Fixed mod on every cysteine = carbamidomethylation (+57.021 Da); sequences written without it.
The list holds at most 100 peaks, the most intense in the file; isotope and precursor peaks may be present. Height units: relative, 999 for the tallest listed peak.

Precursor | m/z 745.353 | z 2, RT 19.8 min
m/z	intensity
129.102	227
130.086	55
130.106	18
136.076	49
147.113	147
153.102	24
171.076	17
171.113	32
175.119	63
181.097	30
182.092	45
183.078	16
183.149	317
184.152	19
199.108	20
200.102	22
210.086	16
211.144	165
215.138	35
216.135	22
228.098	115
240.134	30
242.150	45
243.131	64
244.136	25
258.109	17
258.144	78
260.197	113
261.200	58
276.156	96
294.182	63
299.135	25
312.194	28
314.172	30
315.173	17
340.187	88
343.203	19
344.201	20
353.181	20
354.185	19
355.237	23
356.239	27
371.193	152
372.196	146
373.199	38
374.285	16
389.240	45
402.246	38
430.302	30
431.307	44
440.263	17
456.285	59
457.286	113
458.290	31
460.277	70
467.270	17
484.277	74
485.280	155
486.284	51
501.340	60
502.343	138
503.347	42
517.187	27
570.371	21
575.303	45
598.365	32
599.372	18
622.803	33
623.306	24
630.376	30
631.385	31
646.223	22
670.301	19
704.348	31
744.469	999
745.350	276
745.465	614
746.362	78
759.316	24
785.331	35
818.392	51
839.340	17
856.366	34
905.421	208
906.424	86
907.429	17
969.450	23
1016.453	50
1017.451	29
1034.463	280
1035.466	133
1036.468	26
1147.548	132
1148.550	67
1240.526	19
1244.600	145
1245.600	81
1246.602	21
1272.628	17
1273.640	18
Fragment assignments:
mz,ion
129.102,y(1)-18
130.086,y(1)-17
130.106,y(1)-18 iso1
147.113,y(1)
228.098,b(3)-18
258.144,y(2)-18
276.156,y(2)
294.182,int(TPL-18)
312.194,int(TPL)
314.172,int(AIE)
340.187,int(PLE)
389.240,y(3)
460.277,y(4)
575.303,y(5)
622.803,y(11)^2
623.306,y(11)^2 iso1
670.301,int(PLESNE)
704.348,y(6)
745.350,p^2
818.392,y(7)
905.421,y(8)
906.424,y(8) iso1
907.429,y(8) iso2
1016.453,y(9)-18
1017.451,y(9)-18 iso1
1034.463,y(9)
1035.466,y(9) iso1
1036.468,y(9) iso2
1147.548,y(10)
1148.550,y(10) iso1
1244.600,y(11)
1245.600,y(11) iso1
1246.602,y(11) iso2
What it could be:
1) GSTPLESNEDAIEK | 99%
Modifications: none
Theoretical neutral mass: 1488.6944 Da
Bonds covered: 11 of 13
Precursor neutral mass: 1488.691 Da
Stretches of unproven order: G1-T3

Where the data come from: Cleavage enzyme: trypsin. Fragment spectra were generated by HCD and measured on Q Exactive HF.